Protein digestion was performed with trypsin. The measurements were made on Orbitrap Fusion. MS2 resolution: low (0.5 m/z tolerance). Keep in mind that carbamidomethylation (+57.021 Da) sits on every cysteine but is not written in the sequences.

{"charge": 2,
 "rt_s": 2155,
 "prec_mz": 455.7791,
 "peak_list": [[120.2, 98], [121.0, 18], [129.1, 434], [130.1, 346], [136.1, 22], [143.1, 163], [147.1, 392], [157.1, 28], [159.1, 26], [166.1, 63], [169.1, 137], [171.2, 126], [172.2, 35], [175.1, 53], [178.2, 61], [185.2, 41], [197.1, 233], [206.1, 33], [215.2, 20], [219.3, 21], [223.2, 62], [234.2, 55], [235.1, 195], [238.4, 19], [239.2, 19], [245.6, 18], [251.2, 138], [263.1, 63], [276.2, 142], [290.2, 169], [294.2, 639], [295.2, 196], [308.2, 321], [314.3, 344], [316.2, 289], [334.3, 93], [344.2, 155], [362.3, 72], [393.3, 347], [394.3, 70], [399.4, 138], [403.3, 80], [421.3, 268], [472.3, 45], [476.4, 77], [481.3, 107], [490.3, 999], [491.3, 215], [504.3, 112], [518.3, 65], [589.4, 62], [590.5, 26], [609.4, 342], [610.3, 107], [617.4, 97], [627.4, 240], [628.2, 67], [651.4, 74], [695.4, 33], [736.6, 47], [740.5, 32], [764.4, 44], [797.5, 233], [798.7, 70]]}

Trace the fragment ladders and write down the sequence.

The precursor appears at m/z 455.7791 with charge 2+; its neutral mass is 909.544 Da.

For the y series, read from the C-terminus and start from water plus a proton (19.018):
y1 147.1: +128.1 = K/Q
y2 294.2: +147.1 = F
y3 393.3: +99.1 = V
y4 490.3: +97.0 = P
y5 627.4: +137.1 = H
y6 740.5: +113.1 = L/I
y7 797.5: +57.0 = G
Going from the last y ion to the whole peptide (MH+): 113.1 = L/I

b series from the N-terminal end, starting value H+ (1.007):
b2 171.2: +170.2 = possibly A + V, or G + L/I
b4 421.3: +250.1 = possibly H + L/I, or S + Y
b5 518.3: +97.0 = P
b6 617.4: +99.1 = V
b7 764.4: +147.0 = F
From the end of the b ladder to the whole peptide (MH+, less water): 128.1 = K/Q

matched_peptide = LGIHPVFK; calculated_mass = 909.544 Da. Telling L from I or K from Q takes more than these masses.

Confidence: very high
Explained peaks: [(120.2, "imm. F"), (129.1, "y1-18"), (143.1, "a2"), (147.1, "y1"), (171.2, "b2"), (276.2, "y2-18"), (294.2, "y2"), (314.3, "y5^2"), (393.3, "y3"), (394.3, "y3 M+1"), (399.4, "y7^2"), (403.3, "b4-18"), (421.3, "b4"), (472.3, "y4-18"), (490.3, "y4"), (491.3, "y4 M+1"), (518.3, "b5"), (589.4, "a6"), (617.4, "b6"), (627.4, "y5"), (628.2, "y5 M+1"), (736.6, "a7"), (740.5, "y6"), (764.4, "b7"), (797.5, "y7"), (798.7, "y7 M+1")]